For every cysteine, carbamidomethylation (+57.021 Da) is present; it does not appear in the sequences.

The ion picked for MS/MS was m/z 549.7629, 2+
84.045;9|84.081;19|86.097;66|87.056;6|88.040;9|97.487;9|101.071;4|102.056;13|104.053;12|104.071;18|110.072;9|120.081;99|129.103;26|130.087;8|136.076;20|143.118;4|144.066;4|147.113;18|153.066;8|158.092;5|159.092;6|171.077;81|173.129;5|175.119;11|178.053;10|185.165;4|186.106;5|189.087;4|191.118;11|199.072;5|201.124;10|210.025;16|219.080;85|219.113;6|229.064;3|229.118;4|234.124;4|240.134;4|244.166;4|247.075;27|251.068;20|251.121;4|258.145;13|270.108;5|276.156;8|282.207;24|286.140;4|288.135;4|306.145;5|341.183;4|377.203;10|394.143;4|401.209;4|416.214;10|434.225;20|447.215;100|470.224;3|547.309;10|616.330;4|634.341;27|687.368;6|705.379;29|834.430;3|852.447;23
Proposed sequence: DMFASLGTEK, confident, 99%
Mods: none | Formula: C47H75N11O17S | Neutral mass: 1097.511 Da
Ions assigned: imm F (120.081); a2 (219.080); imm L/I (86.097); y7 (705.379); b2 (247.075); y6 (634.341); y1-H2O (129.103); y8 (852.447); y4 (434.225); imm K-NH3 (84.081); y1 (147.113); imm E (102.056); y2-H2O (258.145); imm M (104.053); int(FA-CO) (191.118); y5 (547.309); int(SL) (201.124); y3 (377.203); y4-H2O (416.214); imm E-H2O (84.045); a1 (88.040); y1-NH3 (130.087); y2 (276.156); int(FA) (219.113); y7-H2O (687.368); int(SL-CO) (173.129); int(FAS) (306.145); y6-H2O (616.330); b3 (394.143); int(FAS-H2O) (288.135); y8-H2O (834.430); b2-H2O (229.064)

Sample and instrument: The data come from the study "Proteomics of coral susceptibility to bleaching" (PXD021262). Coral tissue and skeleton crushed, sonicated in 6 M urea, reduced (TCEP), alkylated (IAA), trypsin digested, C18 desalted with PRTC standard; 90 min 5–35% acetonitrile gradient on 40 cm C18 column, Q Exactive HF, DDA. Experimental condition: organism: Montipora capitata; material: coral tissue and skeletal matrix. The proteins underwent trypsin digestion. The spectra were recorded with HCD fragmentation.